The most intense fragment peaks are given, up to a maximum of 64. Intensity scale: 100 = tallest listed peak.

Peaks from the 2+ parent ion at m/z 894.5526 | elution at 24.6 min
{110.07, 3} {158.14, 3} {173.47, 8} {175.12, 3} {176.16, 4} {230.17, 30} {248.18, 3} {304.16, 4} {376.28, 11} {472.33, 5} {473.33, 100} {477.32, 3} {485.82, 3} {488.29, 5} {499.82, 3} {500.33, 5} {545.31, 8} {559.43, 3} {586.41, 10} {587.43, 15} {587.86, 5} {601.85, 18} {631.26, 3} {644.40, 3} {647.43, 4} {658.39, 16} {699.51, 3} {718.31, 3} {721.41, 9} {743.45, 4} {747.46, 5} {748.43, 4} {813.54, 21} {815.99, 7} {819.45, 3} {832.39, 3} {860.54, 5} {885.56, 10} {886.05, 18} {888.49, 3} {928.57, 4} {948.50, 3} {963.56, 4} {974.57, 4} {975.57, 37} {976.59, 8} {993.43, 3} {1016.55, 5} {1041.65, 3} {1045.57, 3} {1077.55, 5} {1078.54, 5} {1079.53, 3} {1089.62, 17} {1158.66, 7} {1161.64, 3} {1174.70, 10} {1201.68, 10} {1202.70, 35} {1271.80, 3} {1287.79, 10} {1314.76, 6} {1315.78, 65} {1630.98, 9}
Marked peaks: y1 376.28, y2 473.33, y3 586.41, y4 699.51, y5 813.54, y6 928.57, y7 1041.65, y8 1201.68, b1 587.43, b2 747.46, b3 860.54, b4 975.57, b4++ 488.29, b5 1089.62, b5++ 545.31, b6 1202.70, b6++ 601.85, b7 1315.78, b7++ 658.39, a1 559.43, a6 1174.70, a7 1287.79, prec-H2O++ 885.56, prec-NH3++ 886.05, intact tag 230.17
Assignment: [+229.1629]-K[+229.1629]C[+57.0215]IDNLLPK[+229.1629]
Estimated confidence: 99%
PTMs: a TMT 6/10/11-plex tag on the N-terminus, a TMT 6/10/11-plex tag on K1, carbamidomethylation on C2 and a TMT 6/10/11-plex tag on K9
Calculated monoisotopic mass: 1787.0948 Da
Matched intensity: 74%
Bonds covered: 8 of 8
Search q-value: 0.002
Residues the ladder does not order: none

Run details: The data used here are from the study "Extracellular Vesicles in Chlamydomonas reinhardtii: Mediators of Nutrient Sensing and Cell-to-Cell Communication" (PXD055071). The biological source of the sample is Chlamydomonas reinhardtii. Sample details: material: extracellular vesicles from culture medium. Proteolysis was carried out with trypsin. Instrument: Orbitrap Fusion (fragmentation by HCD).